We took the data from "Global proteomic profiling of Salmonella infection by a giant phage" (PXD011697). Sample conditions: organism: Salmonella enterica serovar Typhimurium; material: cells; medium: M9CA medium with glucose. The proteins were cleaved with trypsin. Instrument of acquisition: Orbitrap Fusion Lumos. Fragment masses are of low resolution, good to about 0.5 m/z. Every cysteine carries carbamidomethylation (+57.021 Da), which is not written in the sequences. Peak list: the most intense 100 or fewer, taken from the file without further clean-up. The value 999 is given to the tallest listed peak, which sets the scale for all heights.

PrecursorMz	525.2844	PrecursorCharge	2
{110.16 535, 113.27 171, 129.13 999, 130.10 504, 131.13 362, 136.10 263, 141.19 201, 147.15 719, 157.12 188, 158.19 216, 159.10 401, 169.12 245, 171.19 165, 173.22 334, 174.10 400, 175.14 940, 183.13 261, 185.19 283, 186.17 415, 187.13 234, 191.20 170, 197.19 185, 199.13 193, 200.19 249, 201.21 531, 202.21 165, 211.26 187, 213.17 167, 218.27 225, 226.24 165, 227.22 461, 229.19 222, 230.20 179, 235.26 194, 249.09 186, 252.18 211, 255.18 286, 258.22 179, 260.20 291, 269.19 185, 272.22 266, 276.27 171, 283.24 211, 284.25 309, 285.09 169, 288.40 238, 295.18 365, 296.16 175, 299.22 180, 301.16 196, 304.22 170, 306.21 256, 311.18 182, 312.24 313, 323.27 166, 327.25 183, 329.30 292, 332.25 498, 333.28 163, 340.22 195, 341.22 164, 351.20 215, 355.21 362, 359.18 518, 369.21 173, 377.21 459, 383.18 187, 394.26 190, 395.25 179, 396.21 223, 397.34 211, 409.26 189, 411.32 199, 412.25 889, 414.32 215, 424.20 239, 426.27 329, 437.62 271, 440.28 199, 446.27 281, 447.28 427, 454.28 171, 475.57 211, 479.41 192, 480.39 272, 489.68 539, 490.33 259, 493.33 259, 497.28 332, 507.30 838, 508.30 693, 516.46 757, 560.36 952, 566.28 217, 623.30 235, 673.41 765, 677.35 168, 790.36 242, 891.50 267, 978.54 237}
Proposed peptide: ASW[Dioxidation]ILDGKK, probability 0.90
Modified residues: dioxidation on W3 | Formula: C47H76N12O15 | Precursor mass error: -1.0 ppm | Explained intensity: 26% | Bond coverage: 7 of 8 | Stretches of unproven order: G7-K8
Labelled peaks: 129.13 -> y1-H2O | 141.19 -> b2-H2O | 147.15 -> y1 | 159.10 -> b2 | 258.22 -> y2-NH3 | 332.25 -> y3 | 359.18 -> b3-H2O | 377.21 -> b3 | 446.27 -> y7^2+ | 447.28 -> y4 | 490.33 -> b4 | 516.46 -> precursor-H2O^2+ | 560.36 -> y5 | 673.41 -> y6 | 891.50 -> y7 | 978.54 -> y8